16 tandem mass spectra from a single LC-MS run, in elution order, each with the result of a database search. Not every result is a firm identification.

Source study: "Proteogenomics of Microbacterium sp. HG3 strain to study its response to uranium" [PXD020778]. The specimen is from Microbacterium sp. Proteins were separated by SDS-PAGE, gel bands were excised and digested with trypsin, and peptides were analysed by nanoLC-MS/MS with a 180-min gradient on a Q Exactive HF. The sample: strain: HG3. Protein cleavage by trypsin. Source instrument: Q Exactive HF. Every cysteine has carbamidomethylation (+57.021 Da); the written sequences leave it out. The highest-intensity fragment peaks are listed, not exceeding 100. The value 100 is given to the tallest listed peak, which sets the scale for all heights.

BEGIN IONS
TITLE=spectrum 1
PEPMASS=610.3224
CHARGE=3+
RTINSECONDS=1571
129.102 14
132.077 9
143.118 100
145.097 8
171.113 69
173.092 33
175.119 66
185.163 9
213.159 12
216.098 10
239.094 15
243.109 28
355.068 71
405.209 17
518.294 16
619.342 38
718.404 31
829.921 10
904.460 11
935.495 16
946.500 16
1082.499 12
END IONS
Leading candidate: VANQQLDRGEVTITER
Chance of being right: 90%
Cleavages seen: 7 of 15
Peaks accounted for: 175.119 = y(1) | 405.209 = y(3) | 518.294 = y(4) | 619.342 = y(5) | 718.404 = y(6) | 904.460 = y(8) | 829.921 = y(14)++ | 171.113 = b(2) | 143.118 = a(2) | 243.109 = int. NQ

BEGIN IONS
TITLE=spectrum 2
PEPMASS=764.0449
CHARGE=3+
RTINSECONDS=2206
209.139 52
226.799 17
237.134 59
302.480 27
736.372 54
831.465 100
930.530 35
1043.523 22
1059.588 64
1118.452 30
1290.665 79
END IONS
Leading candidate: TFGHENM(ox)GEVIEVGSGVEKVR
Chance of being right: 60%
Next best: something else (confidence 40%)
Peaks accounted for: 831.465 = y(8) | 930.530 = y(9) | 1059.588 = y(10) | 1118.452 = b(10)

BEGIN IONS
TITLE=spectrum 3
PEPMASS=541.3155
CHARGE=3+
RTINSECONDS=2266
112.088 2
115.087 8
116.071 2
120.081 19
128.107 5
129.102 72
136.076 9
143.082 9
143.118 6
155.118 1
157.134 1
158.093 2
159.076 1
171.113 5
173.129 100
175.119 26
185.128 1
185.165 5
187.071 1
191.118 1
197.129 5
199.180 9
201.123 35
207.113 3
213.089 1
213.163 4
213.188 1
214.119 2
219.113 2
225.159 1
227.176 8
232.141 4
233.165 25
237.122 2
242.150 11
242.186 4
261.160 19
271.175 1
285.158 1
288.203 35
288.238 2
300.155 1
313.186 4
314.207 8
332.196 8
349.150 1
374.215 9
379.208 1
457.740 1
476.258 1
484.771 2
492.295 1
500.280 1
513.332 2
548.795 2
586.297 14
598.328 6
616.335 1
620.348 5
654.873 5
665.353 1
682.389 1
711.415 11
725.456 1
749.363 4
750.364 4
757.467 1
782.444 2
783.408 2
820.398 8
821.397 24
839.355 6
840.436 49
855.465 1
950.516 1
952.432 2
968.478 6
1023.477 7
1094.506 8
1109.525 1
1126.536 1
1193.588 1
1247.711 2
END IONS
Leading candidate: TVLLVSHDRELLAR
Chance of being right: 90%
Cleavages seen: 6 of 13
Peaks accounted for: 175.119 = y(1) | 757.467 = y(6) | 548.795 = y(9)++ | 598.328 = y(10)++ | 654.873 = y(11)++ | 711.415 = y(12)++ | 201.123 = b(2) | 314.207 = b(3) | 158.093 = y(1)-NH3 | 855.465 = y(7)-NH3 | 173.129 = a(2) | 112.088 = imm R-NH3
Apparently also in the isolation window: IFAYPDAQR (2+, m/z 540.78): 261.160 = b(2) | 332.196 = b(3) | 374.215 = y(3) | 586.297 = y(5) | 749.363 = y(6) | 820.398 = y(7)

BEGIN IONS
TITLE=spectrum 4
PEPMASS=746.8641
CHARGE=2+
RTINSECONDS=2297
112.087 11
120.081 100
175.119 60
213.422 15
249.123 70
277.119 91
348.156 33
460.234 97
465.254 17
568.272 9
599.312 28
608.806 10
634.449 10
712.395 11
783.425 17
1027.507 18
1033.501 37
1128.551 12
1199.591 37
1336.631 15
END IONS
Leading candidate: FEATDEALRPMGR
Chance of being right: 90%
Cleavages seen: 5 of 12
Protein match: DNA gyrase subunit A (gyrA, A0ACD4B600)
Peaks accounted for: 175.119 = y(1) | 460.234 = y(4) | 465.254 = y(8)++ | 608.806 = y(11)++ | 277.119 = b(2) | 348.156 = b(3) | 1033.501 = b(9) | 599.312 = y(5)-NH3 | 712.395 = y(6)-NH3 | 783.425 = y(7)-NH3 | 1027.507 = y(9)-NH3 | 1128.551 = y(10)-NH3 | 1199.591 = y(11)-NH3 | 249.123 = a(2) | 112.087 = imm R-NH3 | 120.081 = imm F

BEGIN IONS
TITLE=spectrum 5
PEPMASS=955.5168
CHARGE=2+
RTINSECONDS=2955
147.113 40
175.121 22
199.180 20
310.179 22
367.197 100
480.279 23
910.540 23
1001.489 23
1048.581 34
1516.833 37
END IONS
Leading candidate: LIIRDEAVHGYYIGYK
Chance of being right: 90%
Cleavages seen: 5 of 15
Peaks accounted for: 147.113 = y(1) | 310.179 = y(2) | 367.197 = y(3) | 480.279 = y(4) | 910.540 = b(8) | 199.180 = a(2)

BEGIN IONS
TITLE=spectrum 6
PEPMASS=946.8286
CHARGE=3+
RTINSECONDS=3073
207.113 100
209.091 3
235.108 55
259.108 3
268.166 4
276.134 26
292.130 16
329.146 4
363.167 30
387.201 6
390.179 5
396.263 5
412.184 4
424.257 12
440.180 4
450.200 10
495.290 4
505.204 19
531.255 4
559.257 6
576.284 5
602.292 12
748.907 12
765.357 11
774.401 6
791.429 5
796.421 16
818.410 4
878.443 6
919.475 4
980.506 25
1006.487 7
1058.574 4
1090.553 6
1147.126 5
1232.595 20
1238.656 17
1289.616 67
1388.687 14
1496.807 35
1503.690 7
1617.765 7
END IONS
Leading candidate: AYQPSPGLGVAVSDPVQNPGLPPHRER
Chance of being right: 60%
Next best: something else (confidence 40%)
Peaks accounted for: 791.429 = y(6) | 1496.807 = y(13) | 748.907 = y(13)++ | 1238.656 = y(24)++ | 235.108 = b(2) | 363.167 = b(3) | 774.401 = y(6)-NH3 | 207.113 = a(2) | 268.166 = int. PGL | 292.130 = int. YQ | 424.257 = int. PGLGV | 495.290 = int. PGLGVA

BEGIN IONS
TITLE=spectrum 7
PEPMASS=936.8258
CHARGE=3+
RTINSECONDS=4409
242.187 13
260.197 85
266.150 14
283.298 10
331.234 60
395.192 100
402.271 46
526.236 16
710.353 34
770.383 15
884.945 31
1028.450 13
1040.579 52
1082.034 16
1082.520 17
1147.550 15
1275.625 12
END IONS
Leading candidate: QQEIRDEEASRAEIIPPAEMLAAIK
Chance of being right: 90%
Cleavages seen: 7 of 24
Peaks accounted for: 260.197 = y(2) | 331.234 = y(3) | 402.271 = y(4) | 1040.579 = y(10) | 770.383 = b(6) | 884.945 = b(15)++ | 1082.034 = b(19)++ | 1147.550 = b(20)++ | 242.187 = y(2)-H2O | 266.150 = int. PPA | 395.192 = int. PPAE | 526.236 = int. PPAEM

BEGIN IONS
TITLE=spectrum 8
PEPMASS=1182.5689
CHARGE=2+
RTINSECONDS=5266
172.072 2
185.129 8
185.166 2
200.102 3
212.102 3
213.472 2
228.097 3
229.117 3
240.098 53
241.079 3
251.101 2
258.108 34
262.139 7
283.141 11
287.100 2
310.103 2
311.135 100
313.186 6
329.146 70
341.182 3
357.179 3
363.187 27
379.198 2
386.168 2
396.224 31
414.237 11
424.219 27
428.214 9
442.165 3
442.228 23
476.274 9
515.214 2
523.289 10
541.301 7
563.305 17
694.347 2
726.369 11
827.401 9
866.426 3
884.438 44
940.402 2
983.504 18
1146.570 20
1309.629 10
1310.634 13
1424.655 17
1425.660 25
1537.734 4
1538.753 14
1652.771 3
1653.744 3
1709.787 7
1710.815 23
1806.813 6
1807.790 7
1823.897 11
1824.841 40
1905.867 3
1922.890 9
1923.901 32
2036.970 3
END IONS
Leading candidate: EQAIVNGDIDYYVGTYSITDK
Chance of being right: 99%
Cleavages seen: 18 of 20
Peaks accounted for: 262.139 = y(2) | 363.187 = y(3) | 476.274 = y(4) | 563.305 = y(5) | 726.369 = y(6) | 884.438 = y(8) | 983.504 = y(9) | 1146.570 = y(10) | 1309.629 = y(11) | 1424.655 = y(12) | 1652.771 = y(14) | 1709.787 = y(15) | 1922.890 = y(17) | 258.108 = b(2) | 329.146 = b(3) | 442.228 = b(4) | 541.301 = b(5) | 827.401 = b(8) | 1537.734 = b(14) | 866.426 = y(8)-H2O | 1806.813 = y(16)-NH3 | 1905.867 = y(17)-NH3 | 240.098 = b(2)-H2O | 241.079 = b(2)-NH3 | 311.135 = b(3)-H2O | 424.219 = b(4)-H2O | 523.289 = b(5)-H2O | 694.347 = b(7)-H2O | 414.237 = a(4) | 172.072 = int. NG | 185.129 = int. AI | 200.102 = int. QA | 229.117 = int. DI | 251.101 = int. YS | 287.100 = int. NGD | 313.186 = int. QAI | 386.168 = int. VNGD | 1310.634 = y(11) M+1 | 1425.660 = y(12) M+1

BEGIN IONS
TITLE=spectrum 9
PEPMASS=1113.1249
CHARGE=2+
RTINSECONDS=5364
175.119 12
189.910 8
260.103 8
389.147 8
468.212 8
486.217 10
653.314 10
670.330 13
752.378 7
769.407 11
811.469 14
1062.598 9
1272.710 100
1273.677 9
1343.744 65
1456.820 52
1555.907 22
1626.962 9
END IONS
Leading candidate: QIDELAVLAPLHNPANLAGIR
Chance of being right: 90%
Cleavages seen: 9 of 20
Peaks accounted for: 175.119 = y(1) | 811.469 = y(8) | 1062.598 = y(10) | 1272.710 = y(12) | 1343.744 = y(13) | 1456.820 = y(14) | 1555.907 = y(15) | 1626.962 = y(16) | 486.217 = b(4) | 670.330 = b(6) | 769.407 = b(7) | 468.212 = b(4)-H2O | 653.314 = b(6)-NH3 | 752.378 = b(7)-NH3

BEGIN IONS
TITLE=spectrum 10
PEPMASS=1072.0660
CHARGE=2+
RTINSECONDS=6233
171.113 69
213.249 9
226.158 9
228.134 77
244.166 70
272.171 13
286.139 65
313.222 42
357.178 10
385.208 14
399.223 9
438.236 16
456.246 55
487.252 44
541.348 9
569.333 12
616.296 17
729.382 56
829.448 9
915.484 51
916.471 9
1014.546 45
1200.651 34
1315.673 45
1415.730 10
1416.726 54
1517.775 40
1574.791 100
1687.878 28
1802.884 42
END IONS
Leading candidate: AVGIDLGTTNSVVSVLEGGEPK isolated at M+1
Chance of being right: 90%
Cleavages seen: 12 of 21
Peaks accounted for: 244.166 = y(2) | 487.252 = y(5) | 616.296 = y(6) | 729.382 = y(7) | 915.484 = y(9) | 1014.546 = y(10) | 1200.651 = y(12) | 1415.730 = y(14) | 171.113 = b(2) | 228.134 = b(3) | 456.246 = b(5) | 569.333 = b(6) | 438.236 = b(5)-H2O | 286.139 = int. GID | 357.178 = int. LEGG | 385.208 = int. VGID | 399.223 = int. GIDL | 1416.726 = y(14) M+1

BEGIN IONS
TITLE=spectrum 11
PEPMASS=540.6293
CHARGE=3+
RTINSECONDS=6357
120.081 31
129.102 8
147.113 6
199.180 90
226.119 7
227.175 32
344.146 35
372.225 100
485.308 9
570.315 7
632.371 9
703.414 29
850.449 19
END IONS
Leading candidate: LILDDVTM(ox)AFLPGAK
Chance of being right: 95%
Cleavages seen: 8 of 14
Protein match: Energy-dependent translational throttle protein EttA (ettA, A0ACD4B1E5)
Peaks accounted for: 147.113 = y(1) | 372.225 = y(4) | 485.308 = y(5) | 632.371 = y(6) | 703.414 = y(7) | 850.449 = y(8) | 227.175 = b(2) | 570.315 = b(5) | 129.102 = y(1)-H2O | 199.180 = a(2) | 226.119 = int. PGA | 344.146 = int. LDD | 120.081 = imm F

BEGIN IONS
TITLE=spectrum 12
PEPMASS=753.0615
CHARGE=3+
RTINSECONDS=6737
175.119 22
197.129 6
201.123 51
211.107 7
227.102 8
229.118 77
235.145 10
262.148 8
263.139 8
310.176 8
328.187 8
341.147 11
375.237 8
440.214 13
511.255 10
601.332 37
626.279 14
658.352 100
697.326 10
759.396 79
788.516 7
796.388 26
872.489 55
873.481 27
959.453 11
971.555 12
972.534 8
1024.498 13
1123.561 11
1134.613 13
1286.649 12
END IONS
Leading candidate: EVVPENVADAVYVLTGPELSR
Chance of being right: 99%
Cleavages seen: 12 of 20
Protein match: Short-chain dehydrogenase (RSA3_08345, A0A147F878)
Peaks accounted for: 175.119 = y(1) | 262.148 = y(2) | 375.237 = y(3) | 601.332 = y(5) | 658.352 = y(6) | 759.396 = y(7) | 872.489 = y(8) | 971.555 = y(9) | 1134.613 = y(10) | 229.118 = b(2) | 328.187 = b(3) | 1024.498 = b(10) | 1123.561 = b(11) | 1286.649 = b(12) | 211.107 = b(2)-H2O | 310.176 = b(3)-H2O | 201.123 = a(2) | 197.129 = int. VP | 227.102 = int. PE | 235.145 = int. VY-CO | 263.139 = int. VY | 341.147 = int. PEN | 440.214 = int. VPEN | 511.255 = int. PENVA | 626.279 = int. PENVAD

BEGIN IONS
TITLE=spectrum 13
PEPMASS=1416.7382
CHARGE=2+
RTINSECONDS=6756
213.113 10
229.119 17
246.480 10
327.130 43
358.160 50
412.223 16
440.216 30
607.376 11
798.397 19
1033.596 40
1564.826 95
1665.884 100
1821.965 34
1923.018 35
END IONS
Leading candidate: LDEIPNDITGVTPASFEPTLDYVVVK
Chance of being right: 90%
Cleavages seen: 8 of 25
Protein match: Carbamoyl phosphate synthase large chain (carB, A0AAJ5VEA5)
Peaks accounted for: 607.376 = y(5) | 1033.596 = y(9) | 1564.826 = y(14) | 1665.884 = y(15) | 1821.965 = y(17) | 1923.018 = y(18) | 229.119 = b(2) | 358.160 = b(3) | 327.130 = int. PND | 440.216 = int. IPND

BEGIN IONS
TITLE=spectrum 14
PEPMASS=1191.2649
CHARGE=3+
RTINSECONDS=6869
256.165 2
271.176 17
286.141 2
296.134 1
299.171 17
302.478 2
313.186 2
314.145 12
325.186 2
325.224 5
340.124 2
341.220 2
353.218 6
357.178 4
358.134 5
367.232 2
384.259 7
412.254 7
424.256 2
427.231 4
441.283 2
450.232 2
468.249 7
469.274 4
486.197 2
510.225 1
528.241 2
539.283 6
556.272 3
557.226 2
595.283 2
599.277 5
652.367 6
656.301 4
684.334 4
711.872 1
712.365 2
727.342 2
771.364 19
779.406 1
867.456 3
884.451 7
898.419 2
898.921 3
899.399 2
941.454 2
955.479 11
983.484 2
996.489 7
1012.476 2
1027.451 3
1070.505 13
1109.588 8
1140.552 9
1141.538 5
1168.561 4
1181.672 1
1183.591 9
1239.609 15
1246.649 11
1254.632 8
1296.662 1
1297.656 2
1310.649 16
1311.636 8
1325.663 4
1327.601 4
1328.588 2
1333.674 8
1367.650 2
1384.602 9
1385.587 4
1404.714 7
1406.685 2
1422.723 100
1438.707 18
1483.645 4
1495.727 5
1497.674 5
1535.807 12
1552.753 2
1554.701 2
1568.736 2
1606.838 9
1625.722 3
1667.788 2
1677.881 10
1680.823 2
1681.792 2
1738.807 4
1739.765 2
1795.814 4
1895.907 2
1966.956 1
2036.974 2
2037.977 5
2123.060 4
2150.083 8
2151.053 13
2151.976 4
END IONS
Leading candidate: AAGVLGGGGGGRDDVAQGGGADVAALPAALDAISQELHSA
Chance of being right: 99%
Cleavages seen: 26 of 39
Peaks accounted for: 314.145 = y(3) | 427.231 = y(4) | 556.272 = y(5) | 684.334 = y(6) | 771.364 = y(7) | 884.451 = y(8) | 955.479 = y(9) | 1070.505 = y(10) | 1183.591 = y(11) | 1254.632 = y(12) | 1325.663 = y(13) | 1422.723 = y(14) | 711.872 = y(14)++ | 1535.807 = y(15) | 1606.838 = y(16) | 1677.881 = y(17) | 299.171 = b(4) | 412.254 = b(5) | 469.274 = b(6) | 1140.552 = b(14) | 1239.609 = b(15) | 1310.649 = b(16) | 1438.707 = b(17) | 1495.727 = b(18) | 1552.753 = b(19) | 1680.823 = b(21) | 1795.814 = b(22) | 898.419 = b(22)++ | 983.484 = b(24)++ | 2036.974 = b(25) | 2150.083 = b(26) | 296.134 = y(3)-H2O | 1404.714 = y(14)-H2O | 271.176 = a(4) | 384.259 = a(5) | 441.283 = a(6) | 256.165 = int. AAL | 286.141 = int. DVA | 341.220 = int. AGVL | 353.218 = int. AALP | 357.178 = int. ADVA | 468.249 = int. PAALD | 539.283 = int. PAALDA | 898.921 = b(22)++ M+1

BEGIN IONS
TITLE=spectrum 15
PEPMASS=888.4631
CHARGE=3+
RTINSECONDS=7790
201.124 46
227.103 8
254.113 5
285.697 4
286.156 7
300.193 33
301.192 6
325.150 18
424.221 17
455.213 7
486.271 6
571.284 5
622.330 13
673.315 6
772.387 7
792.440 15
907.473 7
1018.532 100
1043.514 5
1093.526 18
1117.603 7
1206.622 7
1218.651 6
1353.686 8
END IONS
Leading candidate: SIVWPELDAFVSTTVPEGLGNIYR
Chance of being right: 90%
Cleavages seen: 8 of 23
Peaks accounted for: 622.330 = y(5) | 792.440 = y(7) | 1018.532 = y(9) | 1117.603 = y(10) | 1218.651 = y(11) | 201.124 = b(2) | 300.193 = b(3) | 486.271 = b(4) | 227.103 = int. PE | 286.156 = int. VW | 455.213 = int. PELD

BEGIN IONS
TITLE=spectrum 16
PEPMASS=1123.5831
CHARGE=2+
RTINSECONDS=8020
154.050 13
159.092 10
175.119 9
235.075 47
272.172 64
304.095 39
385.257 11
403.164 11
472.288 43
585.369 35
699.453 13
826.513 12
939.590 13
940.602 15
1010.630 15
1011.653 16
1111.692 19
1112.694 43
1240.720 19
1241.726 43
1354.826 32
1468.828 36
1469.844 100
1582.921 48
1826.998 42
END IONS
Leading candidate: SM(ox)SVDEIDLETALQLLSLPR
Chance of being right: 99%
Cleavages seen: 12 of 19
Peaks accounted for: 175.119 = y(1) | 272.172 = y(2) | 385.257 = y(3) | 472.288 = y(4) | 585.369 = y(5) | 826.513 = y(7) | 939.590 = y(8) | 1010.630 = y(9) | 1111.692 = y(10) | 1240.720 = y(11) | 1468.828 = y(13) | 235.075 = b(2) | 304.095 = b(3)-H2O | 403.164 = b(4)-H2O